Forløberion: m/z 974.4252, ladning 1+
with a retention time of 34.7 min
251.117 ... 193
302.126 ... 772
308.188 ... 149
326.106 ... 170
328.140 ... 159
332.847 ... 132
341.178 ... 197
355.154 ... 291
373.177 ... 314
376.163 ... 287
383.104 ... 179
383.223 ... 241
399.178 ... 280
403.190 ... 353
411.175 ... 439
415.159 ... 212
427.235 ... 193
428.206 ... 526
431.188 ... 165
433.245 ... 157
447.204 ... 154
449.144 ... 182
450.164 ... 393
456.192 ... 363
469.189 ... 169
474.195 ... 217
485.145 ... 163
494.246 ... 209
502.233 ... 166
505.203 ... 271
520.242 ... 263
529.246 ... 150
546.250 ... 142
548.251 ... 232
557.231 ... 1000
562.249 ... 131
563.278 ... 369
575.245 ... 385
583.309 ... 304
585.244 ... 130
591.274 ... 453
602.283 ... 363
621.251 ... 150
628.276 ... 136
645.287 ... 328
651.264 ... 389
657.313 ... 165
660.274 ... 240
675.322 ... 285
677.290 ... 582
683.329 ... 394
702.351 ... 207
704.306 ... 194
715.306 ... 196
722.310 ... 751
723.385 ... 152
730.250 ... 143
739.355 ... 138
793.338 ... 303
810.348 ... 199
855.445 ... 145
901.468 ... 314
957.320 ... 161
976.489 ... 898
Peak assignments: 602.283 [y5] | 302.126 [b3] | 373.177 [b4] | 575.245 [b6] | 722.310 [b7] | 793.338 [b8] | 355.154 [b4-H2O] | 557.231 [b6-H2O] | 704.306 [b7-H2O]
Proposed sequence: TEAAMAFAY (secure, 99%)
PTMs: none; Molecular formula: C44H63N9O14S; Monoisotopic mass: 973.4215 Da; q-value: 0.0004; Protein: tRNA (34-2'-O)-methyltransferase regulator WDR6 (WDR6, Q9NNW5); Protein's organism: Homo sapiens; Measured neutral mass: 973.418 Da; Residues the ladder does not order: T1-A3, M5-A6

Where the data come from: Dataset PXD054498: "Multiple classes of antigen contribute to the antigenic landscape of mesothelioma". The sample analysed here came from Homo sapiens. Sample details: material: pleural effusion cells; clinical group: epithelioid malignant pleural mesothelioma; extract: HLA class I peptides (W6/32 immunoprecipitation). Digestion: none; peptides measured without protease treatment. Instrument | Bruker Daltonics timsTOF series.